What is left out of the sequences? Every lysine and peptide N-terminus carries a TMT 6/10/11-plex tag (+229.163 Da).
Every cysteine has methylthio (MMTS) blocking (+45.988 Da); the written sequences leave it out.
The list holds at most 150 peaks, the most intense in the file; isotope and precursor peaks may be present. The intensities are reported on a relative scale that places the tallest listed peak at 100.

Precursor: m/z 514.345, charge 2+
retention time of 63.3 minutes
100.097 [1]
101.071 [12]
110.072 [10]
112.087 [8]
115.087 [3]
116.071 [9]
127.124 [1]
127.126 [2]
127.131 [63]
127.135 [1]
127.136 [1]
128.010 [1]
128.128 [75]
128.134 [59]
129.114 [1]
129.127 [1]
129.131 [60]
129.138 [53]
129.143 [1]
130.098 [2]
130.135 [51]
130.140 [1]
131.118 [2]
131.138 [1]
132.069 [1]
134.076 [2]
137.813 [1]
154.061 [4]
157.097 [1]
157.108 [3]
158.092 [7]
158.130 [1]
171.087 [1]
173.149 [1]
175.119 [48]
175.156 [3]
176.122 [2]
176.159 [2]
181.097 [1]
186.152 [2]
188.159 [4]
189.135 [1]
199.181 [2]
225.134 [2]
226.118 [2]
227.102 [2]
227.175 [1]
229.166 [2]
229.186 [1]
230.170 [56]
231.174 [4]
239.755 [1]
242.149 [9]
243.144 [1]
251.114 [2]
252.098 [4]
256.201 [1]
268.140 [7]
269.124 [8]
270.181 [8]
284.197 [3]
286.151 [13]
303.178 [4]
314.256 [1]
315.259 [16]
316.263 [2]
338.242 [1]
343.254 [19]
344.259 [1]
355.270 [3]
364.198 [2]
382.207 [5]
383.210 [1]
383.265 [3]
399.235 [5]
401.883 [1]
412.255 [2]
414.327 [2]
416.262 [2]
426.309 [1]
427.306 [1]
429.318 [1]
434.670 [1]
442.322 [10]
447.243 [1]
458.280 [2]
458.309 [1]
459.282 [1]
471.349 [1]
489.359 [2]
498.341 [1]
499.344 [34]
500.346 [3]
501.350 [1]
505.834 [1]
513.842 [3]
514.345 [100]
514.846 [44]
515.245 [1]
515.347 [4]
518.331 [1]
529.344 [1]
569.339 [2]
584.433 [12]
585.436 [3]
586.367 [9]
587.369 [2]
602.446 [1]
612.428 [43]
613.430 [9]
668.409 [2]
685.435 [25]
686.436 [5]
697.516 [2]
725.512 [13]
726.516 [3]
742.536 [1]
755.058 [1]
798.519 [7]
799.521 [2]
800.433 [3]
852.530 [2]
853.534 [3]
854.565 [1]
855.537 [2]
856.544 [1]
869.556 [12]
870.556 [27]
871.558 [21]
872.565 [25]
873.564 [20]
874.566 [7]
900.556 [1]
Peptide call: IVGLLQR
Probability: 99%
Modified residues: only the fixed ones | Chemical formula: C44[13C]4H87N12[15N]O11 | Monoisotopic mass: 1026.6753 Da | Explained intensity: 78% | From protein: Proteasome activator complex subunit 1 (PSME1, G1U8C4) | Species: Oryctolagus cuniculus | Residues whose order the peaks leave open: none
Annotated peaks: {"101.07": "imm. Q", "112.09": "imm. R-NH3", "127.12": "tag reporter", "127.13": "tag reporter", "127.13": "tag reporter", "127.14": "tag reporter", "127.14": "tag reporter", "128.13": "tag reporter", "128.13": "tag reporter", "129.11": "imm. R", "129.13": "tag reporter", "129.13": "tag reporter", "129.14": "tag reporter", "129.14": "tag reporter", "130.14": "tag reporter", "130.14": "tag reporter", "131.14": "tag reporter", "157.10": "internal VG", "157.11": "y1-H2O", "158.09": "y1-NH3", "175.12": "y1", "176.12": "y1 isotope", "199.18": "internal LL-CO", "227.18": "internal LL", "230.17": "intact tag", "231.17": "intact tag isotope", "242.15": "internal LQ", "270.18": "internal VGL", "284.20": "internal GLL", "286.15": "y2-NH3", "303.18": "y2", "315.26": "a1", "316.26": "a1 isotope", "343.25": "b1", "344.26": "b1 isotope", "383.27": "internal VGLL", "399.24": "y3-NH3", "412.26": "internal GLLQ", "414.33": "a2", "416.26": "y3", "442.32": "b2", "471.35": "a3", "499.34": "b3", "500.35": "b3 isotope", "501.35": "b3 2nd isotope", "505.83": "precursor-NH3 2+", "514.35": "precursor 2+", "514.85": "precursor 2+ isotope", "515.35": "precursor 2+ 2nd isotope", "529.34": "y4", "569.34": "y5-NH3", "584.43": "a4", "585.44": "a4 isotope", "586.37": "y5", "587.37": "y5 isotope", "612.43": "b4", "613.43": "b4 isotope", "668.41": "y6-NH3", "685.44": "y6", "686.44": "y6 isotope", "697.52": "a5", "725.51": "b5", "726.52": "b5 isotope"}

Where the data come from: Origin (species): Oryctolagus cuniculus. Experimental condition: strain: New Zealand White; material: left ventricular myocardium; tmt channels: daunorubicin-treated and saline control, 3 animals each. Protease for the digest: trypsin. MS instrument: Q Exactive | fragmentation: HCD.